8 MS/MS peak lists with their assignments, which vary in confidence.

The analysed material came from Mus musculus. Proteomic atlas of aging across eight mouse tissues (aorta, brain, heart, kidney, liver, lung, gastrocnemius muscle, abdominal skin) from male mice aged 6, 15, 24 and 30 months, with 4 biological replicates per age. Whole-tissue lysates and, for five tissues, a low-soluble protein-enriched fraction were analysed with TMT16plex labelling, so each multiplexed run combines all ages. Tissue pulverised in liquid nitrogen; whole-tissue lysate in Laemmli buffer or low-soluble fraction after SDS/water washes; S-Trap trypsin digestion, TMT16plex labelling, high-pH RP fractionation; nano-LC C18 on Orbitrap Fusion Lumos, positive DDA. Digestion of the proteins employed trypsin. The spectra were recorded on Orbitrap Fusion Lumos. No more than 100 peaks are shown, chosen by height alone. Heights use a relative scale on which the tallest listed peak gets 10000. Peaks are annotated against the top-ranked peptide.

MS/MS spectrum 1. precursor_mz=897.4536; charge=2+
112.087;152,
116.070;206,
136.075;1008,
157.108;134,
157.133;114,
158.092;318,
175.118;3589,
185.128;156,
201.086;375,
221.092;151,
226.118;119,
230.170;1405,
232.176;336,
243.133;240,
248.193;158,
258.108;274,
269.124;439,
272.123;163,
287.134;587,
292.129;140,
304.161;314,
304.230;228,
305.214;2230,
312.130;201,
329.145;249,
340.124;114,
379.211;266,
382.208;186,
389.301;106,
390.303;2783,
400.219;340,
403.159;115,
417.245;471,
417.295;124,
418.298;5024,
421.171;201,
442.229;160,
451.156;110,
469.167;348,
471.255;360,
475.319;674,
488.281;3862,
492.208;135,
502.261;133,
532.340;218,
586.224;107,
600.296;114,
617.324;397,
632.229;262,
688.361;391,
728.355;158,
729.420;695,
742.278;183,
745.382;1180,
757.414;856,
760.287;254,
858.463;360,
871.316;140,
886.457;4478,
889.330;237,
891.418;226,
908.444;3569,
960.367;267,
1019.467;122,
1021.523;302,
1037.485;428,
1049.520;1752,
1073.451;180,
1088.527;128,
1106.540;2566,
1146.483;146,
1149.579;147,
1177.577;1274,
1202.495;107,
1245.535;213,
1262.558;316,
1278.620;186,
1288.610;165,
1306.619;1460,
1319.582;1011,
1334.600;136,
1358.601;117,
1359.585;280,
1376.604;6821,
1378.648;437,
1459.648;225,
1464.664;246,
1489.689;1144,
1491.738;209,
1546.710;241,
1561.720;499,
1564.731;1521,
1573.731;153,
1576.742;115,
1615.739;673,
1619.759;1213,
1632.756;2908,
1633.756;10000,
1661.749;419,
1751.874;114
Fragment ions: 112.087 immonium R-NH3, 136.075 immonium Y, 157.108 y1-H2O, 157.133 internal AL-CO, 158.092 y1-NH3, 175.118 y1, 185.128 internal AL, 201.086 internal AE, 221.092 internal YG, 243.133 internal LE, 258.108 internal GAE, 272.123 internal AEA, 287.134 y2-NH3, 292.129 internal YGA, 304.161 y2, 305.214 intact tag, 329.145 internal GAEA, 390.303 a1, 400.219 y3-NH3, 417.245 y3, 418.298 b1, 421.171 internal GAEY, 471.255 y4-NH3, 475.319 b2, 488.281 y4, 532.340 b3, 600.296 y5-NH3, 617.324 y5, 688.361 y6, 728.355 y7-NH3, 729.420 a6, 745.382 y7, 757.414 b6, 858.463 a7, 886.457 b7, 891.418 y8-NH3, 908.444 y8, 1019.467 y9-H2O, 1021.523 a8, 1037.485 y9, 1049.520 b8, 1088.527 b9-H2O, 1106.540 b9, 1149.579 a10, 1177.577 b10, 1245.535 y12-NH3, 1262.558 y12, 1278.620 a11, 1288.610 b11-H2O, 1306.619 b11, 1319.582 y13, 1358.601 y14-H2O, 1359.585 y14-NH3, 1376.604 y14
Putative IDs: {"[+304.2071]-IGGD[-18.0106]GAEYGAEALER": "85%"}
Cleavages seen: 12 of 14
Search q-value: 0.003

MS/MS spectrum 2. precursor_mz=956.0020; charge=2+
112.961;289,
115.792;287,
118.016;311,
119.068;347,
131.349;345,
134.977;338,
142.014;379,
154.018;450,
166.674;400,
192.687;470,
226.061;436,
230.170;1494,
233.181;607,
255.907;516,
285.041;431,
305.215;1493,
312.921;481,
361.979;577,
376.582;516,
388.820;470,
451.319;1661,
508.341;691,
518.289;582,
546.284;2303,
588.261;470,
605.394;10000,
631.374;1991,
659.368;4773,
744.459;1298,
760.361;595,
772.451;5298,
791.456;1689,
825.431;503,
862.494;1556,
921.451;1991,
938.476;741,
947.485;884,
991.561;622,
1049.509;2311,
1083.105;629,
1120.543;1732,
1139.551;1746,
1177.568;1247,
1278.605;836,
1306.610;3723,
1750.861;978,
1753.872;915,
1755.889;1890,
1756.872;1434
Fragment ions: 305.215 intact tag, 451.319 y1, 508.341 y2, 518.289 a3, 546.284 b3, 605.394 y3, 631.374 a4, 659.368 b4, 744.459 a5, 772.451 b5, 791.456 y5, 862.494 y6, 921.451 b6, 947.485 precursor-NH3++, 1049.509 b7, 1120.543 b8, 1139.551 y8, 1177.568 b9, 1306.610 b10
Putative IDs: {"[+304.2071]-D[-18.0106]GSLIC[+45.9877]QAGEPGK[+304.2071]": "20%", "[+304.2071]-DGS[-18.0106]LIC[+45.9877]QAGEPGK[+304.2071]": "15%"}

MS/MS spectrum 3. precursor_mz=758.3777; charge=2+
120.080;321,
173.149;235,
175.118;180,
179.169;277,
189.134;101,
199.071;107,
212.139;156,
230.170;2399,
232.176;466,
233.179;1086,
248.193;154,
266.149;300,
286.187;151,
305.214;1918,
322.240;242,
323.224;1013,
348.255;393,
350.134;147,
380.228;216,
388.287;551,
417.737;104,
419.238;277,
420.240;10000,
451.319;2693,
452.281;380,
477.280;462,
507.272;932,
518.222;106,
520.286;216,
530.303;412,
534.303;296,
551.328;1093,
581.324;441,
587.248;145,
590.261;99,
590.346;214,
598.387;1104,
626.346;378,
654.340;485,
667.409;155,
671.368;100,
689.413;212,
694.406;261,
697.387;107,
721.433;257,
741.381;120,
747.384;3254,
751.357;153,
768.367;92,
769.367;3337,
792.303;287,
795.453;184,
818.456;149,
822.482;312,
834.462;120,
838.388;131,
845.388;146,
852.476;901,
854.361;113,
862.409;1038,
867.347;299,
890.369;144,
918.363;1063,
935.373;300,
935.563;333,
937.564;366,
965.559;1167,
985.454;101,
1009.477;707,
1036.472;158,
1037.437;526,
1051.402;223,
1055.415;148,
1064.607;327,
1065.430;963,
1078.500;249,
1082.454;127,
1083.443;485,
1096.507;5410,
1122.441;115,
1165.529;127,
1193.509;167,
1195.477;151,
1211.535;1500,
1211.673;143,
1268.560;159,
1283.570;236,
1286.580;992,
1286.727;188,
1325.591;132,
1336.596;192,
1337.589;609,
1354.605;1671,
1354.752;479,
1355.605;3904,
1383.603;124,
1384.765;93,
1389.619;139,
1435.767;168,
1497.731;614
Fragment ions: 120.080 immonium F, 305.214 intact tag, 350.134 internal SFD, 420.240 b1, 451.319 y1, 507.272 b2, 598.387 y2, 626.346 a3, 654.340 b3, 747.384 y3, 751.357 b4-H2O, 769.367 b4, 845.388 y4-NH3, 862.409 y4, 890.369 a5, 918.363 b5, 1009.477 y5, 1037.437 a6, 1065.430 b6, 1078.500 y6-H2O, 1096.507 y6
Putative IDs: {"[+304.2071]-N[+0.9840]SFDC[+45.9877]FK[+304.2071]": "90%"}

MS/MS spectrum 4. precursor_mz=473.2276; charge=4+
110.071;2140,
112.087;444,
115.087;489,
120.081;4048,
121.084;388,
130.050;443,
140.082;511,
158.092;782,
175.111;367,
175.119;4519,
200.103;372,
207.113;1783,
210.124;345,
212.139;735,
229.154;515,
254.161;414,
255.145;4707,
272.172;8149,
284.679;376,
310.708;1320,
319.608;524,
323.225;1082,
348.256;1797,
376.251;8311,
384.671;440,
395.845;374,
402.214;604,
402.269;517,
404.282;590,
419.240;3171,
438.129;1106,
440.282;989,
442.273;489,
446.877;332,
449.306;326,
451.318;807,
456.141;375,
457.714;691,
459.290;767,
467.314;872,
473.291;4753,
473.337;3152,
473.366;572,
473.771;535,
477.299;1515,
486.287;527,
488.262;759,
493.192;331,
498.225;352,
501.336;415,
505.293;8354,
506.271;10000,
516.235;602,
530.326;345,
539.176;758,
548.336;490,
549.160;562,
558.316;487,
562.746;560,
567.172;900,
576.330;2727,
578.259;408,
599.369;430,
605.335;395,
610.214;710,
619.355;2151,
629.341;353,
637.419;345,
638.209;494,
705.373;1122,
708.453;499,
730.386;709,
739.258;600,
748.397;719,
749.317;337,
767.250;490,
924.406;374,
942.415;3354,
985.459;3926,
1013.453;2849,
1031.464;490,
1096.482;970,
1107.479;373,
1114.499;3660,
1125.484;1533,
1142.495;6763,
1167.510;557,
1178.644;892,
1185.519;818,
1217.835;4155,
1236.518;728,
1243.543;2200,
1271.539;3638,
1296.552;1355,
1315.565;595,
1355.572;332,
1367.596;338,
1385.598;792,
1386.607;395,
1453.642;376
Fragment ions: none
Putative IDs: not identified

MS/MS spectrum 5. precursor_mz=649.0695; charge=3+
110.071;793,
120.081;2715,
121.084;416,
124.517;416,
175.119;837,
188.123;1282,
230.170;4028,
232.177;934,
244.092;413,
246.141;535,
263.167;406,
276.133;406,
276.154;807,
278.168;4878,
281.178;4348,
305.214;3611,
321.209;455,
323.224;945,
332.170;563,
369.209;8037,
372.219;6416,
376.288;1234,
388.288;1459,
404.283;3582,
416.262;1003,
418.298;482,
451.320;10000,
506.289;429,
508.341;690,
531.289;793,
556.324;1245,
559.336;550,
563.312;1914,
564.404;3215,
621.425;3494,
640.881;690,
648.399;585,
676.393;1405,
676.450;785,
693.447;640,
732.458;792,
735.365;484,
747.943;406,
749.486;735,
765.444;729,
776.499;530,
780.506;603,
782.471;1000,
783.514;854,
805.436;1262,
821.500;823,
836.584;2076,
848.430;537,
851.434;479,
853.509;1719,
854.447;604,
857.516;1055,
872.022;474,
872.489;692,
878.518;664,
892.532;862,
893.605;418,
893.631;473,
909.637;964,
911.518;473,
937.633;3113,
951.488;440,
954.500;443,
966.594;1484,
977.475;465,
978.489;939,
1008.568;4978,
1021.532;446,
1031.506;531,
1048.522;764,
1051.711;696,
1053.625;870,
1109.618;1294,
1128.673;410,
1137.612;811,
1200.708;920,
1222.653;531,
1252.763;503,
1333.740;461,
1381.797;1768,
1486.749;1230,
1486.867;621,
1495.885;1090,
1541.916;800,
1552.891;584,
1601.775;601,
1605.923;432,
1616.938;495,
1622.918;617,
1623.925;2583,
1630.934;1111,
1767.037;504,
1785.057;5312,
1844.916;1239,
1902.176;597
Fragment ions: 305.214 intact tag, 376.288 a1, 404.283 b1, 451.320 y1, 564.404 y2, 693.447 y3, 747.943 b7++, 836.584 b2, 909.637 a3, 911.518 y4, 937.633 b3, 1008.568 y5, 1109.618 y6, 1252.763 b5, 1381.797 b6, 1541.916 y7
Putative IDs: {"[+304.2071]-VK[+304.2071]TPW[+31.9898]ELK[+304.2071]": "90%"}
Cleavages seen: 7 of 7
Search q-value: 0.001

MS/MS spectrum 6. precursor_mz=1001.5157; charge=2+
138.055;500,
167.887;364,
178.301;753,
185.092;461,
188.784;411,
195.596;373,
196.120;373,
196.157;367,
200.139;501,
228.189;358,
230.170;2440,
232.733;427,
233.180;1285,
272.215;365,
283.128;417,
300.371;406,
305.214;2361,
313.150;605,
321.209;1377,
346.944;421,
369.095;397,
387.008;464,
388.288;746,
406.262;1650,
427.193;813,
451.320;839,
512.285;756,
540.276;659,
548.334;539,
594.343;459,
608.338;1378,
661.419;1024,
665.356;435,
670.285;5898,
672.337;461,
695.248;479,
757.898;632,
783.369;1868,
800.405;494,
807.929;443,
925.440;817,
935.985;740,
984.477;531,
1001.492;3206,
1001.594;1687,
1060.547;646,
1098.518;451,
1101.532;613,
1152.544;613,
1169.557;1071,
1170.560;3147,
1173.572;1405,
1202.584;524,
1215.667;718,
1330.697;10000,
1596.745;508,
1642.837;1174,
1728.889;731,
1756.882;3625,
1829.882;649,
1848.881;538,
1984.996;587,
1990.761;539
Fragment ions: 185.092 internal PS, 305.214 intact tag, 313.150 internal PSQ, 406.262 b1, 427.193 internal PSQN, 540.276 internal PSQNI, 548.334 internal K[+304.2071]D, 661.419 internal DIK[+304.2071], 670.285 b3, 672.337 y6, 757.898 b8++, 783.369 b4, 1215.667 b5, 1330.697 b6, 1642.837 b9, 1728.889 a10, 1756.882 b10
Putative IDs: {"[+304.2071]-TC[+45.9877]DIK[+304.2071]DPSQNIN": "90%"}

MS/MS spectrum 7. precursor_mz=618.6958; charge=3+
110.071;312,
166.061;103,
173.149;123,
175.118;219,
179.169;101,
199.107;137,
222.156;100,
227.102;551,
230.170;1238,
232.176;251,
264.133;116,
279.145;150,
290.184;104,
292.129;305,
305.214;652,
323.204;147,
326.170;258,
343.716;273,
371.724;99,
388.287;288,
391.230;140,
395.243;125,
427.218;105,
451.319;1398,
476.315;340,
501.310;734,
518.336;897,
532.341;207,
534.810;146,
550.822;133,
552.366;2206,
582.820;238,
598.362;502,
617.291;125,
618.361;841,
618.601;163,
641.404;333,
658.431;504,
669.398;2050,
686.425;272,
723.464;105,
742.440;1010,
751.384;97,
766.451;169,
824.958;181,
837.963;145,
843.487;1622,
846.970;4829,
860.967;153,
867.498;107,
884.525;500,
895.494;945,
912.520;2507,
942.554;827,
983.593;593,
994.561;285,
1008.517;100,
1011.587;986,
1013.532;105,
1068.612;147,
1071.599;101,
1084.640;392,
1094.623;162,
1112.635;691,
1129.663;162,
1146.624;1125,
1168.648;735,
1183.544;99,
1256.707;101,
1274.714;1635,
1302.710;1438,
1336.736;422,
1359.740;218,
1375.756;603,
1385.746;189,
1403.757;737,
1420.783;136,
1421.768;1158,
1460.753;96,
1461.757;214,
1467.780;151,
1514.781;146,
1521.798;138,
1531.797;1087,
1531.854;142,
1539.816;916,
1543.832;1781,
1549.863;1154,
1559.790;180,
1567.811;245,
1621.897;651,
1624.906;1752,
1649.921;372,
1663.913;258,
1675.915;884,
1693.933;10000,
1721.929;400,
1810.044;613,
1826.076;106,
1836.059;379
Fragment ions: 305.214 intact tag, 326.170 internal PEV, 343.716 b4++, 371.724 y3++, 427.218 internal PEVT, 451.319 y1, 501.310 b2-NH3, 518.336 b2, 552.366 y2, 598.362 b3-NH3, 617.291 internal PEVTW[+3.9949], 658.431 a4, 669.398 b4-NH3, 686.425 b4, 742.440 y3, 766.451 b5-NH3, 843.487 y4, 884.525 a6, 895.494 b6-NH3, 912.520 b6, 942.554 y5, 983.593 a7, 994.561 b7-NH3, 1011.587 b7, 1071.599 y6, 1084.640 a8, 1094.623 b8-H2O, 1112.635 b8, 1168.648 y7, 1274.714 a9, 1302.710 b9, 1336.736 y9, 1375.756 a10, 1385.746 b10-H2O, 1403.757 b10
Putative IDs: {"[+304.2071]-GRPAPEVTW[+3.9949]TK[+304.2071]": "90%"}
Cleavages seen: 8 of 10
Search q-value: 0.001

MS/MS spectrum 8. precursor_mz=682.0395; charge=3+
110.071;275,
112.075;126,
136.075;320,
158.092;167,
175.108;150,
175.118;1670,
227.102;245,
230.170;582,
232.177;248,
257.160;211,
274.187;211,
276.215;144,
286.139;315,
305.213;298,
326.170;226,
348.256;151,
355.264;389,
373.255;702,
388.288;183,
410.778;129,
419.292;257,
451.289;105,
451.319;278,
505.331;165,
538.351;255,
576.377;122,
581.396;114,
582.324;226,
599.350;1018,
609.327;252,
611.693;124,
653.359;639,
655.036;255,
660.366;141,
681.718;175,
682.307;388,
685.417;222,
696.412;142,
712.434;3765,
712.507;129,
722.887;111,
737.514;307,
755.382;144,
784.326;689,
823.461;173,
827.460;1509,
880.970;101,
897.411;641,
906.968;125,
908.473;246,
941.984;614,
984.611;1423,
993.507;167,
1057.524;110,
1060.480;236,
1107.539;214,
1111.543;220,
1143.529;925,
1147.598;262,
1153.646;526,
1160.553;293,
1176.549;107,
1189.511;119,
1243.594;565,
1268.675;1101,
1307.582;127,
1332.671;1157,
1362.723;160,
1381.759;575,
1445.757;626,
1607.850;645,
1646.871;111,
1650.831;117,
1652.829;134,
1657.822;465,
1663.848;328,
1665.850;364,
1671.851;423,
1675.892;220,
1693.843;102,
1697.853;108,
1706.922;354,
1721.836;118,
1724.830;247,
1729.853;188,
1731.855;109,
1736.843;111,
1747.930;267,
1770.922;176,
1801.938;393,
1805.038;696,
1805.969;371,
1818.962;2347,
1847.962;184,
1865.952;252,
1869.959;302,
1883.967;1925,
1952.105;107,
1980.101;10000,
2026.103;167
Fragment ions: 158.092 y1-NH3, 175.118 y1, 257.160 y2-NH3, 274.187 y2, 305.213 intact tag, 326.170 internal DLP, 373.255 y3, 582.324 y5-NH3, 599.350 y5, 609.327 b4++, 712.434 y6, 737.514 b1, 827.460 y7, 1143.529 y9-NH3, 1153.646 b4-CH4SO, 1160.553 y9, 1243.594 y10-CH4SO, 1268.675 b5-CH4SO, 1307.582 y10, 1332.671 b5, 1381.759 b6-CH4SO, 1445.757 b6, 1607.850 b8-CH4SO, 1671.851 b8, 1706.922 b9-CH4SO, 1770.922 b9
Putative IDs: {"[+304.2071]-K[+304.2071]M[+15.9949]W[+31.9898]DDLPEVVR": "90%"}
Cleavages seen: 8 of 10
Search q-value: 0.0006